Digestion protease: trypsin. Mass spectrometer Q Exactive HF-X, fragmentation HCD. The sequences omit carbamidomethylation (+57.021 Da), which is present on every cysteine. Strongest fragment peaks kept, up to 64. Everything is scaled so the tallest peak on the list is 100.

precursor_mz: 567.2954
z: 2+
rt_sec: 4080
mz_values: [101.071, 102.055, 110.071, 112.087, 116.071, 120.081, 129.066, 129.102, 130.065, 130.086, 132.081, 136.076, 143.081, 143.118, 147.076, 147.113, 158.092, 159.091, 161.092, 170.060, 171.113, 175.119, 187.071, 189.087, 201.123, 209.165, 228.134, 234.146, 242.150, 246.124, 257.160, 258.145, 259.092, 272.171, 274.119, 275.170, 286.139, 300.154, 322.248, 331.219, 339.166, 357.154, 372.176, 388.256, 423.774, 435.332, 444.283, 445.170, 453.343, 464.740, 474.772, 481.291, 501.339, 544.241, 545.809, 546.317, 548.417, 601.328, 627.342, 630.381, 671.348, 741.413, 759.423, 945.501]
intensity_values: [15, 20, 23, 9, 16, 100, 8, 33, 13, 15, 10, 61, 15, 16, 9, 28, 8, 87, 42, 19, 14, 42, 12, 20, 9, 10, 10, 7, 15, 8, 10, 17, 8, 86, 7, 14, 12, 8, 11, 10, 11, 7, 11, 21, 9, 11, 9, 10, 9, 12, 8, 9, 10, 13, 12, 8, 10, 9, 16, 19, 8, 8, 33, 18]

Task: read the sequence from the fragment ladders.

Given a precursor m/z of 567.2954 and a charge of 2+, the neutral mass equals 1132.576 Da.

y ladder from the C-terminus, baseline water + proton = 19.018:
y1 147.113: +128.095 = K
y2 275.170: +128.057 = Q
y3 388.256: +113.086 = L/I
y4 501.339: +113.083 = L/I
y5 630.381: +129.042 = E
y6 759.423: +129.042 = E
y7 945.501: +186.078 = W
From the final y ion to the full peptide (MH+): 188.08 = possibly S + T

These singly charged ions give only part of the sequence: [188.08 Da]WEELLQK. L is written for L/I.

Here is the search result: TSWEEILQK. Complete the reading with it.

188.08 Da is TS, whose residues add up to 188.080.
Peptide mass: 1132.576 Da (calculated).

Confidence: 0.99
Peak identities: immonium W 159.09, a2 161.09, y6 759.42, y1-H2O 129.10, y1 147.11, y3 388.26, immonium E 102.06, b2 189.09, y5 630.38, y7 945.50, y2-NH3 258.15, immonium Q 101.07, y1-NH3 130.09, y2 275.17, y7-NH3²⁺ 464.74, int. EEI 372.18, y4 501.34, y2-H2O 257.16, int. WEE 445.17, y6-H2O 741.41, b3-H2O 357.15